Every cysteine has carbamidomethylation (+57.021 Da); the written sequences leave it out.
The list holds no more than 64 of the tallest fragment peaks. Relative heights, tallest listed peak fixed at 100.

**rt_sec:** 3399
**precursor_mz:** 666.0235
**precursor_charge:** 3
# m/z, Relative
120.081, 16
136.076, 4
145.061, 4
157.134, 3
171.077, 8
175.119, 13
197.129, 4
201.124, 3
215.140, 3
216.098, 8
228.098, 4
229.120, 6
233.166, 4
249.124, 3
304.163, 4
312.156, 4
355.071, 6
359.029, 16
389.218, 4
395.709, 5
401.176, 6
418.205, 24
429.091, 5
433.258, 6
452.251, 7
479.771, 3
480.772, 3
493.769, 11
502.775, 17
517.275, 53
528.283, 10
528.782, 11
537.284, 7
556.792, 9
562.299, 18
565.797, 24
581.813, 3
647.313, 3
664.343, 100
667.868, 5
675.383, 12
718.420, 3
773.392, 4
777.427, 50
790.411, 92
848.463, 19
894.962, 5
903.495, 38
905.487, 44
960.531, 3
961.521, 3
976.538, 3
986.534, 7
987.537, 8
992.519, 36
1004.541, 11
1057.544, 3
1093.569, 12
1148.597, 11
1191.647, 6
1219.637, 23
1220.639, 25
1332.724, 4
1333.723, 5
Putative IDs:
  RYLELDLTSGALFVNER (secure)
Modified residues: none; Elemental formula: C89H142N24O28; Error: +3.1 ppm; Protein: Protocadherin alpha-C2 (PCDHAC2, Q9Y5I4); Position in protein: 88-104; Order taken from the database: R1-L3
Ions assigned:
175.119 → y1 +R
304.163 → y2 +E
418.205 → y3 +N
517.275 → y4 +V
664.343 → y5 +F
777.427 → y6 +L
389.218 → y6^2
848.463 → y7 +A
905.487 → y8 +G
992.519 → y9 +S
1093.569 → y10 +T
433.258 → b3 +RYL
562.299 → b4 +E
675.383 → b5 +L
790.411 → b6 +D
395.709 → b6^2
903.495 → b7 +L
452.251 → b7^2
1004.541 → b8 +T
502.775 → b8^2
1148.597 → b10 +SG
1219.637 → b11 +A
1332.724 → b12 +L
401.176 → y3-NH3
647.313 → y5-NH3
773.392 → b6-NH3
986.534 → b8-H2O
493.769 → b8-H2O^2
537.284 → b9-H2O^2
565.797 → b10-H2O^2
1191.647 → a11
145.061 → SG internal
197.129 → LT-H2O internal
201.124 → LD-CO internal
215.140 → LT internal
216.098 → SGA internal
229.120 → LD internal
120.081 → immonium F
136.076 → immonium Y
987.537 → b8-H2O M+1
1220.639 → b11 M+1
1333.723 → b12 M+1

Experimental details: Organism of origin: Homo sapiens. Fragmented by HCD.